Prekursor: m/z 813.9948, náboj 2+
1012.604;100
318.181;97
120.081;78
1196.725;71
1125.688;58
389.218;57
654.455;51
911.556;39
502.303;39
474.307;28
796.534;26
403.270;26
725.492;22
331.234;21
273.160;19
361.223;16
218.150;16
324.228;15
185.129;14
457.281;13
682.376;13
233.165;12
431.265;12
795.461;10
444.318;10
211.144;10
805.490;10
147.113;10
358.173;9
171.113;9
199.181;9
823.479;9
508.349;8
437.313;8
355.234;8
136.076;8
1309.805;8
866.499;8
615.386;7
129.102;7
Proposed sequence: LGFIALTDAAPLIIAK - 99%
Modifications: none
Precursor mass error: -0.4 ppm
Cleavages seen: 13 of 15
From protein: Nitrate/nitrite binding protein NrtA (nrtA, P73452)
Residues: 66-81
Taxon: Synechocystis sp.
Precursor neutral mass: 1625.975 Da
Peak annotations: y(10) = 1012.604, b(3) = 318.181, immonium F = 120.081, y(12) = 1196.725, y(11) = 1125.688, int GFIA = 389.218, y(6) = 654.455, y(9) = 911.556, b(5) = 502.303, a(5) = 474.307, y(8) = 796.534, a(4) = 403.270, y(7) = 725.492, y(3) = 331.234, y(2) = 218.150, int PLI = 324.228, int IA = 185.129, b(4) = 431.265, y(4) = 444.318, int PL = 211.144, p-NH3 2+ = 805.490, y(1) = 147.113, b(2) = 171.113, int PLIIA = 508.349, int PLII = 437.313, y(13) = 1309.805, b(6) = 615.386, y(1)-H2O = 129.102

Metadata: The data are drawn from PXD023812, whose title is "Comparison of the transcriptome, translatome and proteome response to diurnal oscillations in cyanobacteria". Sample: Synechocystis sp. PCC 6803 substr. GT-I. The study asks why oscillating transcription under day-night cycles does not translate into oscillating protein levels in cyanobacteria. Synechocystis sp. PCC 6803 was grown in a turbidostat photobioreactor under an artificial sinusoidal day-night light regime and sampled at five diurnal time points in duplicate. The runs are the shotgun proteomics layer of a transcriptome, translatome and proteome comparison. Experimental condition: strain: PCC 6803 substrain GT-I; material: cells; medium: BG-11; setting: turbidostat photobioreactor, artificial day-night light regime, 7% CO2. Proteins were proteolysed with trypsin. Instrument and fragmentation method: Q Exactive HF, HCD.